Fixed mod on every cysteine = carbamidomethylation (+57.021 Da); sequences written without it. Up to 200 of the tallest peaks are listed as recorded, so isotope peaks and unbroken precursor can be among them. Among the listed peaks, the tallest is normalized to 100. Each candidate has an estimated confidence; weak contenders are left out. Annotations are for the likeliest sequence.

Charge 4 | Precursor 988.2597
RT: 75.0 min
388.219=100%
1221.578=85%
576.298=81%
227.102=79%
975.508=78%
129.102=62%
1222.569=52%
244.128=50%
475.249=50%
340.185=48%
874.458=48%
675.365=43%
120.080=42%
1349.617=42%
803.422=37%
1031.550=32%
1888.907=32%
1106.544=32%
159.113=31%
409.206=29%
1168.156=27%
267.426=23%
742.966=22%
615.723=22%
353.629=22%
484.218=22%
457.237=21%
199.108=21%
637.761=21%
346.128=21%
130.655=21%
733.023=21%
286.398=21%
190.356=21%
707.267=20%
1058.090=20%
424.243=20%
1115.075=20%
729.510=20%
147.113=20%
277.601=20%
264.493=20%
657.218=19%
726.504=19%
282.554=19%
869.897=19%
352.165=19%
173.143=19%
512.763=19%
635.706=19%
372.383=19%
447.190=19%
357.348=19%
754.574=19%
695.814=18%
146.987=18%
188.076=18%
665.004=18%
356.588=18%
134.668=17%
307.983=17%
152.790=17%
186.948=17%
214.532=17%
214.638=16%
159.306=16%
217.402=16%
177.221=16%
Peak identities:
y1 +K	147.113
y4 +PSG	388.219
y5 +S	475.249
y6 +T	576.298
y7 +V	675.365
y8 +Q	803.422
y9 +A	874.458
y10 +T	975.508
y11 +M	1106.544
y12 +D	1221.578
y13 +Q	1349.617
y18	1888.907
b19++	1031.550
y1-H2O	129.102
y5-H2O	457.237
int. VGS	244.128
int. IPE	340.185
Leading candidate: RRAPSVANVGSHCDLSLKIPEISIQDMTAQVTSPSGK
Estimated probability: 90%
Other candidates: n/a
Theoretical neutral mass: 3949.0150 Da
Backbone bonds with an ion: 12 of 36
Organism: Homo sapiens
Measured neutral mass: 3949.010 Da
Order not shown by the fragments: R1-I19, P20-I24, P34-G36

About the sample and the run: The sample material stems from Homo sapiens. The sample: clinical group: histologically normal; time: adult; material: rectum; extract: basic reversed-phase peptide fractionation; method: basic reversed-phase fractionation, LTQ Orbitrap Elite; fraction: 01. Cleaved with trypsin. Method used for fragmentation: HCD.